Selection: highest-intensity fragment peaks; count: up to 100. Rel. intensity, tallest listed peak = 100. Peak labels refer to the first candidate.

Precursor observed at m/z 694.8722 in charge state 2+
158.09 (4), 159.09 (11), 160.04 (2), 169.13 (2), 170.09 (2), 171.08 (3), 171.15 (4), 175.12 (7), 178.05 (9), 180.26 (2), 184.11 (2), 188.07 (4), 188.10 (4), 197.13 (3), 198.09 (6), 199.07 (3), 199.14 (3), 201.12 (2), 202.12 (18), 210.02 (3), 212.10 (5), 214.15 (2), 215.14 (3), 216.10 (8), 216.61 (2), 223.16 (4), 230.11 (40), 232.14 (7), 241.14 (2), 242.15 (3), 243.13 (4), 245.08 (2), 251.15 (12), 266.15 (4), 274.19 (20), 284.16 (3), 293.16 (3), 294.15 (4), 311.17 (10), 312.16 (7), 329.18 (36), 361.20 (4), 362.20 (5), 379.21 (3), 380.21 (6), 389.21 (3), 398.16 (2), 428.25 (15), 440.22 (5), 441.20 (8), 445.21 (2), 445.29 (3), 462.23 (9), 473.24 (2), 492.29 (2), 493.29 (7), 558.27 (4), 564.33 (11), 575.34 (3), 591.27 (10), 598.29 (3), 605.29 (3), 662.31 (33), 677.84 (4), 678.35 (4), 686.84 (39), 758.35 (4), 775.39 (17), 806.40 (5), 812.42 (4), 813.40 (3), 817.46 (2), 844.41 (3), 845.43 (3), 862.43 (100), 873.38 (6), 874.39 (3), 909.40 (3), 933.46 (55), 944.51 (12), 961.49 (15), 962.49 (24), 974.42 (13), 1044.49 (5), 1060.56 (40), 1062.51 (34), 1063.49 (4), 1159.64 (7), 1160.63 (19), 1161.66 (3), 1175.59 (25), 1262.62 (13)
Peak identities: y1 +R 175.12, y2 +V 274.19, y3 +D 389.21, y5 +TD 605.29, y8 +GTV 862.43, y9 +V 961.49, y10 +V 1060.56, y11 +V 1159.64, b2 +[Carbamidomethyl]-TA 230.11, b3 +V 329.18, b4 +V 428.25, y1-NH3 158.09, y8-H2O 844.41, b2-H2O 212.10, b3-H2O 311.17, a2 202.12
Best candidate: [Carbamidomethyl]-TAVVVGTVTDDVR [55%]
Measured neutral mass: 1387.730 Da

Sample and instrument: organism=Mus musculus. Experimental condition: strain: EGFP-SSC cell line; material: spermatogonial stem cell lysate; time: 48 h differentiation co-culture; extract: biotin-streptavidin peptide pull-down, on-bead digest. Digestion of the proteins employed trypsin. Instrument | Orbitrap Fusion Lumos. Fragment peaks have been charge-reduced to 1+ wherever their charge could be determined.